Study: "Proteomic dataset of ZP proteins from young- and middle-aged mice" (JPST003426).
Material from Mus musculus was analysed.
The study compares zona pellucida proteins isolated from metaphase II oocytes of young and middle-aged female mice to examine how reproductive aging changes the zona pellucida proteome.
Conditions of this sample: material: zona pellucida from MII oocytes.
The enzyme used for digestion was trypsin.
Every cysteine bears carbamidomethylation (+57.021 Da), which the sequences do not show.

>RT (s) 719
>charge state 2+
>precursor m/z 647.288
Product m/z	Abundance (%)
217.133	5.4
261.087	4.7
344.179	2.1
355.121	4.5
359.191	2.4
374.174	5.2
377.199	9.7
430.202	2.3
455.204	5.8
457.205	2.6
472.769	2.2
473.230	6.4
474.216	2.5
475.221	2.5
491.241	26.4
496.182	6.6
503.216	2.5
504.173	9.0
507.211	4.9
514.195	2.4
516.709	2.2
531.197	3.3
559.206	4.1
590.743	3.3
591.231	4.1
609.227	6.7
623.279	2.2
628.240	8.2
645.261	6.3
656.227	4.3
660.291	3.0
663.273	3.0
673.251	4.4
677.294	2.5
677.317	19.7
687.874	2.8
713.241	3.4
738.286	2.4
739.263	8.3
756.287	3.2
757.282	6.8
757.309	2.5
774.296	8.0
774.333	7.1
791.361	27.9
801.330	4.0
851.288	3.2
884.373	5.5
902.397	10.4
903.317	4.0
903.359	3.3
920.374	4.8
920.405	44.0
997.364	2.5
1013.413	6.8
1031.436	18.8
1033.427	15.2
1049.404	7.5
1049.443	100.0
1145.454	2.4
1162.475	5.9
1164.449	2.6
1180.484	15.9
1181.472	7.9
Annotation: y3 at 377.199, y4 at 491.241, y5 at 677.317, y6 at 791.361, y7 at 920.405, y8 at 1049.443, y9 at 1180.484, y9²⁺ at 590.743, b3 at 374.174, b4 at 503.216, y3-H2O at 359.191, y4-H2O at 473.230, y4-NH3 at 474.216, y5-NH3 at 660.291, y6-NH3 at 774.333, y7-H2O at 902.397, y8-H2O at 1031.436, y8-NH3²⁺ at 516.709, y9-H2O at 1162.475, a2 at 217.133, a4 at 475.221, int(ME) at 261.087, int(MEEN) at 504.173, int(EENW) at 559.206
Ranked matches: {"LMEENWNTEK": "99%"}
PTMs: none | Formula: C55H84N14O20S | Cleavages seen: 7 of 9 | Protein: Zona pellucida sperm-binding protein 3 (Zp3, P10761) | Position in protein: 175-184 | Taxon: Mus musculus | Residues the ladder does not order: T8-K10